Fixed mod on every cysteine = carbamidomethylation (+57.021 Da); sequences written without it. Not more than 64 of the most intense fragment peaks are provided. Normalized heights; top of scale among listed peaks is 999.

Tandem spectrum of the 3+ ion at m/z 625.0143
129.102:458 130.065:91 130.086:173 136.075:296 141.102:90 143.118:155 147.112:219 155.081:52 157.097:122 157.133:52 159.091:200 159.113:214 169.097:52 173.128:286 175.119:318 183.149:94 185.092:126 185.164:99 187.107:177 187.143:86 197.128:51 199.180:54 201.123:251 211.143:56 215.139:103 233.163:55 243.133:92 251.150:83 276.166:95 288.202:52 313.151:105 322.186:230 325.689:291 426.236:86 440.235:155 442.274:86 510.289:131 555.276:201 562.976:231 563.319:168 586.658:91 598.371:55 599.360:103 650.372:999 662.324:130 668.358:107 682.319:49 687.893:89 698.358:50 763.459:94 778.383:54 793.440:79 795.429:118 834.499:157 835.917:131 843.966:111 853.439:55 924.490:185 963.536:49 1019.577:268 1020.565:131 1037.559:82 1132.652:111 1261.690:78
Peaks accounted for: y1 (175.12), y4 (440.24), y6 (650.37), y6++ (325.69), y7 (763.46), y8 (834.50), y10 (1019.58), y10++ (510.29), y11 (1132.65), y12 (1261.69), y13++ (687.89), y16++ (795.43), y17++ (843.97), y17+++ (562.98), b2 (187.11), b2-H2O (169.10), a2 (159.11), PSGA internal (313.15), IHA internal (322.19), PSGAL internal (426.24), PSGALE internal (555.28)
Rank 1: VSPSGALEIGQALPIHAGR (99%)
Precursor error: -0.4 ppm
Organism: Homo sapiens

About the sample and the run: Species of origin: Homo sapiens. Sample conditions: material: colon mucosal biopsy (sigmoid colon); clinical group: healthy; treatment: formalin-fixed paraffin-embedded; time: 0 min before stabilization; method: label-free nanoLC-MS/MS, Q Exactive Plus, positive HCD. Protease for the digest: trypsin. Ions fragmented via HCD.